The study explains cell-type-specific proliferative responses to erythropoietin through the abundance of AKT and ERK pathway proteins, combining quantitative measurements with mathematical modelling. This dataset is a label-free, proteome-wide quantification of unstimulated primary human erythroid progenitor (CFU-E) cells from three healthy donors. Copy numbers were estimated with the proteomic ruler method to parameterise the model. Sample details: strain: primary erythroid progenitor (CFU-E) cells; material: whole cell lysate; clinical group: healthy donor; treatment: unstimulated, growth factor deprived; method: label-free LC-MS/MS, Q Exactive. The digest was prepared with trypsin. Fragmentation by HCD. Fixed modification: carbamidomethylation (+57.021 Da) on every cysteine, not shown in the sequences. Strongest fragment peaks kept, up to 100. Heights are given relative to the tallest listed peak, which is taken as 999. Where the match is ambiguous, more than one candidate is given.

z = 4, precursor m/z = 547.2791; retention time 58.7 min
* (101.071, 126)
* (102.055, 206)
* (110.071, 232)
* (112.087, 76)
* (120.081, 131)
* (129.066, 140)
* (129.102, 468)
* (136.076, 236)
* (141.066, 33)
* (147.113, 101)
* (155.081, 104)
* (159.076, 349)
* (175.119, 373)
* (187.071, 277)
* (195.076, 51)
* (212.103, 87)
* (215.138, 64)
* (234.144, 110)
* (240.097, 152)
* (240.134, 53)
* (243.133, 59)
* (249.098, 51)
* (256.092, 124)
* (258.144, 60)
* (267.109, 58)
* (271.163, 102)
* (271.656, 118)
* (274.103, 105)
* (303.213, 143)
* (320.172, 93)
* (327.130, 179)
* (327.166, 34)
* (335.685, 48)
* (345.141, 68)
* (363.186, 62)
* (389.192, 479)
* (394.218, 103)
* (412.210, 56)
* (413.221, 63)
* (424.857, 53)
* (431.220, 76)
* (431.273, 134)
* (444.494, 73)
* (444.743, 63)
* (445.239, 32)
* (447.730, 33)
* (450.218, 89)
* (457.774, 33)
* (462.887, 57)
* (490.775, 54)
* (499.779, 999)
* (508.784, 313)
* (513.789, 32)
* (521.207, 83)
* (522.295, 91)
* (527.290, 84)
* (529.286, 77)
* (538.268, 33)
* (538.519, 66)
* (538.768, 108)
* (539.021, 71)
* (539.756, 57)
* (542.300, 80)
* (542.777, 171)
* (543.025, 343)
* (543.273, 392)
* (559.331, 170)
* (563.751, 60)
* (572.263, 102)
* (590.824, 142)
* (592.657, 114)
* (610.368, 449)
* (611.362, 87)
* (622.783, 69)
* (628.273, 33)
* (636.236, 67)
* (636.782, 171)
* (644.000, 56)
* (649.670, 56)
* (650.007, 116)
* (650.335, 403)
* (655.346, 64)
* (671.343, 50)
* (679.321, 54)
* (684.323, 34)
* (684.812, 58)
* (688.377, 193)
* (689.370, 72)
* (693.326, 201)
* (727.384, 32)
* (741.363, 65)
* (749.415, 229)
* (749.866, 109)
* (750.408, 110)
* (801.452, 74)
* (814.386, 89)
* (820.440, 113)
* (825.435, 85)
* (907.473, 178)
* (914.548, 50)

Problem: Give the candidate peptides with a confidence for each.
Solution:
#1 [-17.0265]-QQGDHSLKEHELLEQQKR | confident

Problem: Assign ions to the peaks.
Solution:
- 175.119: y1
- 303.213: y2
- 431.273: y3
- 559.331: y4
- 688.377: y5
- 801.452: y6
- 914.548: y7
- 457.774: y7++
- 522.295: y8++
- 590.824: y9++
- 394.218: y9+++
- 655.346: y10++
- 649.670: y16+++
- 240.097: b2
- 636.236: b6
- 572.263: b10++
- 636.782: b11++
- 424.857: b11+++
- 693.326: b12++
- 749.866: b13++
- 814.386: b14++
- 542.300: y4-NH3
- 271.656: y4-NH3++
- 335.685: y5-H2O++
- 563.751: b10-NH3++
- 628.273: b11-NH3++
- 684.323: b12-H2O++
- 684.812: b12-NH3++
- 741.363: b13-NH3++
- 212.103: a2
- 542.777: precursor-H2O++++
- 543.025: precursor-NH3++++
- 101.071: imm. Q
- 102.055: imm. E
- 110.071: imm. H
- 112.087: imm. R-NH3
- 543.273: precursor-NH3++++ isotope
- 650.007: y16+++ isotope

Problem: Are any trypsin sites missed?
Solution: Yes, 2; the enzyme did not cut after K8 and K17.